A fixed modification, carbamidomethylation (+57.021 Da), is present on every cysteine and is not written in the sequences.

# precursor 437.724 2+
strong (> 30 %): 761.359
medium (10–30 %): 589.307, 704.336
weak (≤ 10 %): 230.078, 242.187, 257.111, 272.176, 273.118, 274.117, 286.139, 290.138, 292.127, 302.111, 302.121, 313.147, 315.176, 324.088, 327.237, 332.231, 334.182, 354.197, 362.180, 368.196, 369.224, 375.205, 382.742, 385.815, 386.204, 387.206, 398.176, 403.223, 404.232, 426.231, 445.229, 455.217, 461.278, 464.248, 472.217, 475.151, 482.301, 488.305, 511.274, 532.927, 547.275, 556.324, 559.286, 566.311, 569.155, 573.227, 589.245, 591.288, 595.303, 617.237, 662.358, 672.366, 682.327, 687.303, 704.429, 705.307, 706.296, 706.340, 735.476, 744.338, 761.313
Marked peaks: 589.307 y4 | 704.336 y5 | 761.359 y6 | 286.139 b3 | 472.217 b4 | 273.118 y2-17 | 386.204 y3-17 | 687.303 y5-17 | 744.338 y6-17 | 274.117 int DW-28 | 302.111 int DW
Shortlist: {"IGDWIDR": "99%"}
Modifications: none; Theoretical neutral mass: 873.4345 Da; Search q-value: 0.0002; Protein's organism: Caulobacter vibrioides; Observed mass: 873.433 Da

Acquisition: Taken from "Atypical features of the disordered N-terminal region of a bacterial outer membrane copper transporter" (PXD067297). Organism: Caulobacter vibrioides NA1000. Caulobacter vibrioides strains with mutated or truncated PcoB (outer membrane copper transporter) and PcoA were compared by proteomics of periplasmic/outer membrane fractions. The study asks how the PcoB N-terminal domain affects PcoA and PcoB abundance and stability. Experimental condition: strain: NA1000; medium: PYE. Proteins were digested with trypsin. Which instrument? timsTOF Pro.